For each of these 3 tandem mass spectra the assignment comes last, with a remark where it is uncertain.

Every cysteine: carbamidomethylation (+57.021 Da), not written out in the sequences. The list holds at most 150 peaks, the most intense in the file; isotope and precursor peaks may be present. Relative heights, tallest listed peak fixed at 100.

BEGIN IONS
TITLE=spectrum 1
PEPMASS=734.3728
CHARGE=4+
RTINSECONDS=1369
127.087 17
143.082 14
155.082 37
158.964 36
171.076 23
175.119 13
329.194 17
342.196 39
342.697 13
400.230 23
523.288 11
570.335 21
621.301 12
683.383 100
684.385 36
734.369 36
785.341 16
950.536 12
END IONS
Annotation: 175.12 [y1], 329.19 [y3], 400.23 [y4], 570.34 [y6], 683.38 [y7], 342.20 [y7(2+)], 950.54 [y10], 155.08 [b2], 523.29 [b6], 127.09 [a2], 734.37 [prec(4+)], 143.08 [int(P(ox)G-CO)], 171.08 [int(P(ox)G)], 342.70 [y7(2+)+i], 684.39 [y7+i]
Candidates:
1. GPTGPIGPP(ox)GPAGQP(ox)GDKGEGGAPGLP(ox)GIAGPR (prob. 25%)
2. something unlisted (prob. 75%)

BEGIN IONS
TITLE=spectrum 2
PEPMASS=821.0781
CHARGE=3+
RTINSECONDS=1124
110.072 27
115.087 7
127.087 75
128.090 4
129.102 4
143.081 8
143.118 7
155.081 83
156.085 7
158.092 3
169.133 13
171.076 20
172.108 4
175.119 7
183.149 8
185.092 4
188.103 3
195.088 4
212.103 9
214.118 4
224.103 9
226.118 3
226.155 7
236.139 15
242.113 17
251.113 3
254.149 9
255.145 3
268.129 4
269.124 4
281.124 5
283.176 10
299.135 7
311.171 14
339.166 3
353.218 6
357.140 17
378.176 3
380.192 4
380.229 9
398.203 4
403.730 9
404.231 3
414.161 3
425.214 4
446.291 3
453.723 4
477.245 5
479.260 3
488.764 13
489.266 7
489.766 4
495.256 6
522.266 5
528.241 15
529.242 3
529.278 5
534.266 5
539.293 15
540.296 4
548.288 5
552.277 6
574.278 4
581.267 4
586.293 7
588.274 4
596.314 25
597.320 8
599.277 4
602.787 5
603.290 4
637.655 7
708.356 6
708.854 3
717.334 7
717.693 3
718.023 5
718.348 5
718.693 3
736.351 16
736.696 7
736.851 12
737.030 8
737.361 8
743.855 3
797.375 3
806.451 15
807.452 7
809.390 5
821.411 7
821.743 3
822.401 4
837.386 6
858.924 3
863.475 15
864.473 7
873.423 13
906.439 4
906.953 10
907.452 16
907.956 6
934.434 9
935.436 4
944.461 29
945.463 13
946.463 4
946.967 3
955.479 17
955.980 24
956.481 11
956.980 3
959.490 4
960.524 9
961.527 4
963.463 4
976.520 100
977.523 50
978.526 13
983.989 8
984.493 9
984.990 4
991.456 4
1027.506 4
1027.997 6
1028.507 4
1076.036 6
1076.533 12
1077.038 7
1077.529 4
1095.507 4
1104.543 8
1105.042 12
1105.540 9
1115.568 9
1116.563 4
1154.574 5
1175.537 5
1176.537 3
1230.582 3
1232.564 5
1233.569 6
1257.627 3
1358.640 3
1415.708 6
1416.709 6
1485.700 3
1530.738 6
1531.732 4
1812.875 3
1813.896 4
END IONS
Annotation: 175.12 [y1], 539.29 [y5], 596.31 [y6], 806.45 [y8], 403.73 [y8(2+)], 863.48 [y9], 976.52 [y10], 488.76 [y10(2+)], 1257.63 [y13], 1415.71 [y15], 708.36 [y15(2+)], 1530.74 [y16], 906.95 [y19(2+)], 955.48 [y20(2+)], 983.99 [y21(2+)], 1027.51 [y22(2+)], 1076.04 [y23(2+)], 1104.54 [y24(2+)], 736.70 [y24(3+)], 155.08 [b2], 254.15 [b3], 311.17 [b4], 495.26 [b6], 552.28 [b7], 1485.70 [b17], 158.09 [y1-NH3], 255.15 [y2-NH3], 425.21 [y4-NH3], 522.27 [y5-NH3], 959.49 [y10-NH3], 236.14 [b3-H2O], 477.25 [b6-H2O], 534.27 [b7-H2O], 127.09 [a2], 226.16 [a3], 283.18 [a4], 143.08 [int(P(ox)G-CO)], 171.08 [int(P(ox)G)], 185.09 [int(PS)], 195.09 [int(GH)], 224.10 [int(GPS-H2O)], 242.11 [int(GPS)], 251.11 [int(HP(ox))], 268.13 [int(P(ox)GP)], 299.14 [int(GPSG)], 339.17 [int(PSGP)], 380.23 [int(PPGK)], 398.20 [int(PGKD)], 110.07 [imm H], 128.09 [a2+i], 156.09 [b2+i], 404.23 [y8(2+)+i], 489.27 [y10(2+)+i], 489.77 [y10(2+)+2i], 540.30 [y5+i], 597.32 [y6+i], 708.85 [y15(2+)+i], 737.03 [y24(3+)+i], 737.36 [y24(3+)+2i], 807.45 [y8+i], 864.47 [y9+i], 907.45 [y19(2+)+i], 907.96 [y19(2+)+2i], 955.98 [y20(2+)+i], 956.48 [y20(2+)+2i], 956.98 [y20(2+)+3i], 977.52 [y10+i], 978.53 [y10+2i], 984.49 [y21(2+)+i], 984.99 [y21(2+)+2i], 1076.53 [y23(2+)+i], 1077.04 [y23(2+)+2i], 1105.04 [y24(2+)+i], 1105.54 [y24(2+)+2i], 1416.71 [y15+i], 1531.73 [y16+i]
Candidates:
1. GPVGPSGPPGKDGTSGHP(ox)GPIGPP(ox)GPR (prob. 70%)
2. something unlisted (prob. 30%)

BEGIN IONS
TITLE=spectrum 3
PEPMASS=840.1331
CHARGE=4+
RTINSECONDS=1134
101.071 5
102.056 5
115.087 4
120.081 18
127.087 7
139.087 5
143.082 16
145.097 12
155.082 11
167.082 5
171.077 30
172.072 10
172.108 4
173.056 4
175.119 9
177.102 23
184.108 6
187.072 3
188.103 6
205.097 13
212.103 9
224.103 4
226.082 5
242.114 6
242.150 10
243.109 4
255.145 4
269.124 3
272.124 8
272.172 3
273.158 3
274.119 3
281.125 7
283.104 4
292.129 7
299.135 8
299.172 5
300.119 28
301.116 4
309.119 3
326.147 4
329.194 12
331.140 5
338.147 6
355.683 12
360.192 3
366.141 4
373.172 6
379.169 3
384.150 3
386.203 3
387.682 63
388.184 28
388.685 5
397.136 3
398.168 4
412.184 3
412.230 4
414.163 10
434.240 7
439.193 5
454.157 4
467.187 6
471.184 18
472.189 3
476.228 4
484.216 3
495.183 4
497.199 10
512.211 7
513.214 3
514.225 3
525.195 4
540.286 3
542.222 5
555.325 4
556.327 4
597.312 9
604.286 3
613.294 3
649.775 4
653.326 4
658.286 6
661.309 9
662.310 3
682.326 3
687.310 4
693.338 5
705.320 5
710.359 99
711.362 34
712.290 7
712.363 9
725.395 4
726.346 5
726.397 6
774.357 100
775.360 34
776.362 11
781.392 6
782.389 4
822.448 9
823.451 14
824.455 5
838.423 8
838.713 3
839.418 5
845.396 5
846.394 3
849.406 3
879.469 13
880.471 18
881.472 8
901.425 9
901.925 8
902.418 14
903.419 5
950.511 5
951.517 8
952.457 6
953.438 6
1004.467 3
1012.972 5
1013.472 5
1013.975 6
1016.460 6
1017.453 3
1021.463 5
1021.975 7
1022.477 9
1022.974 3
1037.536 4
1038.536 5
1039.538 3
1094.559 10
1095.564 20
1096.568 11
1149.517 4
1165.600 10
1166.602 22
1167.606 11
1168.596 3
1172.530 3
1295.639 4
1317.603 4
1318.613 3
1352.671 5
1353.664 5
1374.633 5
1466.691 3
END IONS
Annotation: none made
Candidates: none found

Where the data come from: This one is from Homo sapiens. Laser capture microdissection of IFM or fascicle from 8 µm longitudinal sections, in-solution tryptic digestion, nanoLC (Ultimate 3000) on Q Exactive Orbitrap MS/MS. Proteins were digested with trypsin. Instrument of acquisition: Q Exactive.